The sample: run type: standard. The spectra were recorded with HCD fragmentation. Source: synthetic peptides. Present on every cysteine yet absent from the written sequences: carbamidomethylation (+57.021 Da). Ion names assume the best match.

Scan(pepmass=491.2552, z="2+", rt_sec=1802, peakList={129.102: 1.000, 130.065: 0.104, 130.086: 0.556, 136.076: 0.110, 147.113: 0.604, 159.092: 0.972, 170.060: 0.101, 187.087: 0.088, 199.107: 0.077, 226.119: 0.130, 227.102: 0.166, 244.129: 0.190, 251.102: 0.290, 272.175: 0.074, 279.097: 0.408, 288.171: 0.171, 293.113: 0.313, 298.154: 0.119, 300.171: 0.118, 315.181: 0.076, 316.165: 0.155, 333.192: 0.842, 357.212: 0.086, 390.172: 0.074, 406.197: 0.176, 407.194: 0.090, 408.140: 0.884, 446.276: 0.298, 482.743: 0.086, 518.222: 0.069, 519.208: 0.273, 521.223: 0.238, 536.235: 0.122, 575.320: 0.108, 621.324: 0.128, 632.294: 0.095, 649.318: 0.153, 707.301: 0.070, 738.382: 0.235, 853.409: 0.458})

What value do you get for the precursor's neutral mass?
Taking the proton mass 1.00728 off the m/z and then multiplying by 2 gives 980.496 Da.

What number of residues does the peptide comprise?
The peptide is 7 residues long.

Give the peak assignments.
147.113 y1
333.192 y2
446.276 y3
575.320 y4
738.382 y5
853.409 y6
244.129 b2
407.194 b3
536.235 b4
649.318 b5
129.102 y1-H2O
130.086 y1-NH3
315.181 y2-H2O
316.165 y2-NH3
226.119 b2-H2O
227.102 b2-NH3
518.222 b4-H2O
519.208 b4-NH3
632.294 b5-NH3
621.324 a5
482.743 precursor-NH3++
251.102 DY-CO internal
272.175 LW-CO internal
279.097 DY internal
293.113 YE internal
300.171 LW internal
406.197 YEL internal
408.140 DYE internal
521.223 DYEL internal
136.076 immonium Y
159.092 immonium W

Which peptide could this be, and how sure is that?
KDYELWK
Probability correct: 99%
Competing matches: none in contention

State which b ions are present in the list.
b2, b3, b4 and b5.